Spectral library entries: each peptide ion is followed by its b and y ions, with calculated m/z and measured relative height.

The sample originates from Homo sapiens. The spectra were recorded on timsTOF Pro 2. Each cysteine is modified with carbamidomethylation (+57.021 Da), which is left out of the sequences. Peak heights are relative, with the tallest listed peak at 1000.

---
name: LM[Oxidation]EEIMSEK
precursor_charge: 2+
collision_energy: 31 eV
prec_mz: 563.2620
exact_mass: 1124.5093
MZ: [261.127, 276.155, 363.187, 390.169, 494.228, 519.212, 607.312, 632.296, 736.355, 865.397, 1012.433]
I: [500, 508, 1000, 82, 500, 213, 565, 385, 541, 672, 279]
assignment: ["b2", "y2", "y3", "b3", "y4", "b4", "y5", "b5", "y6", "y7", "y8"]

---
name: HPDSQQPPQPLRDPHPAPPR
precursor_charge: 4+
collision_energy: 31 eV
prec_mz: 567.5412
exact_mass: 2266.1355
MZ: [235.119, 269.161, 369.224, 386.217, 437.178, 440.262, 537.314, 565.237, 578.323, 626.849, 691.352, 693.295, 739.405, 748.866, 771.426, 787.931, 797.392, 865.922, 887.401, 915.990, 1015.459, 1017.019]
I: [1000, 387, 402, 121, 246, 276, 915, 126, 55, 166, 221, 317, 196, 236, 447, 286, 216, 141, 116, 347, 121, 241]
assignment: ["b2", "y5^2", "y3", "y7^2", "b4", "y4", "y5", "b5", "y10^2", "y11^2", "b12^2", "b6", "y13^2", "b13^2", "y7", "y14^2", "b14^2", "b15^2", "b8", "y16^2", "b9", "y18^2"]

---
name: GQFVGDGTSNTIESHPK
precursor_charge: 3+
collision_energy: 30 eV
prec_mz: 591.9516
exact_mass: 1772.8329
MZ: [333.156, 381.224, 468.257, 585.791, 597.299, 643.305, 671.815, 710.383, 721.350, 794.884, 811.431, 925.474, 1012.506]
I: [918, 738, 361, 1000, 688, 656, 885, 623, 885, 590, 672, 410, 164]
assignment: ["b3", "y3", "y4", "y11^2", "y5", "y12^2", "y13^2", "y6", "y14^2", "y15^2", "y7", "y8", "y9"]

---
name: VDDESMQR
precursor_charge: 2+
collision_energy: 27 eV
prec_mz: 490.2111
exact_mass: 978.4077
MZ: [303.178, 330.130, 434.218, 459.172, 521.250, 546.204, 650.293, 677.245, 765.320, 880.346]
I: [122, 201, 419, 125, 853, 315, 570, 90, 1000, 824]
assignment: ["y2", "b3", "y3", "b4", "y4", "b5", "y5", "b6", "y6", "y7"]

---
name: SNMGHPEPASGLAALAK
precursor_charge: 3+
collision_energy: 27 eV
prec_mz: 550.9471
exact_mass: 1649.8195
MZ: [402.271, 425.679, 449.771, 461.198, 473.308, 527.203, 624.256, 643.414, 659.859, 725.380, 730.446, 753.298, 782.401, 801.483, 898.536, 1065.442]
I: [282, 654, 782, 654, 128, 474, 141, 590, 667, 654, 1000, 808, 603, 436, 526, 615]
assignment: ["y4", "b8^2", "y10^2", "b9^2", "y5", "b5", "b6", "y7", "y14^2", "y15^2", "y8", "b7", "y16^2", "y9", "y10", "b11"]

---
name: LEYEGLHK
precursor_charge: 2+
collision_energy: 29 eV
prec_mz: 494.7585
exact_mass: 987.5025
MZ: [243.134, 284.172, 397.256, 406.197, 454.277, 583.320, 592.261, 746.383, 875.426]
I: [526, 316, 184, 192, 461, 598, 244, 1000, 252]
assignment: ["b2", "y2", "y3", "b3", "y4", "y5", "b5", "y6", "y7"]

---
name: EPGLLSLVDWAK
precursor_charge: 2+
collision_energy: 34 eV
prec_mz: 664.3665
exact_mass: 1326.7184
MZ: [510.292, 597.324, 618.325, 818.441, 931.525, 1044.609]
I: [1000, 569, 784, 471, 745, 451]
assignment: ["b5", "b6", "y5", "y7", "y8", "y9"]

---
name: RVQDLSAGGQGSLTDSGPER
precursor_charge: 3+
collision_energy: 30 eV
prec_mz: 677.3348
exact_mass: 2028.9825
MZ: [381.175, 414.222, 437.717, 442.733, 499.262, 535.273, 545.268, 578.789, 602.284, 612.346, 630.794, 660.295, 666.313, 685.855, 699.378, 743.368, 761.342, 770.416, 786.884, 827.437, 874.427, 884.458, 928.443, 961.458, 1012.517, 1018.480]
I: [419, 756, 535, 616, 465, 570, 500, 116, 1000, 558, 535, 849, 616, 116, 616, 244, 849, 419, 407, 558, 291, 453, 116, 349, 453, 896]
assignment: ["y7^2", "b8^2", "y8^2", "b9^2", "b4", "b11^2", "y5", "b12^2", "y12^2", "b5", "y13^2", "y6", "y14^2", "b14^2", "b6", "b15^2", "y7", "b7", "b16^2", "b8", "y8", "b9", "b19^2", "y9", "b10", "y10"]

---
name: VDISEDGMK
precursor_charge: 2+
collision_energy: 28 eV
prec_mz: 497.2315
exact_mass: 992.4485
MZ: [215.103, 278.153, 335.175, 415.219, 450.202, 579.244, 666.276, 779.360, 894.387]
I: [229, 307, 361, 54, 268, 234, 1000, 473, 415]
assignment: ["b2", "y2", "y3", "b4", "y4", "y5", "y6", "y7", "y8"]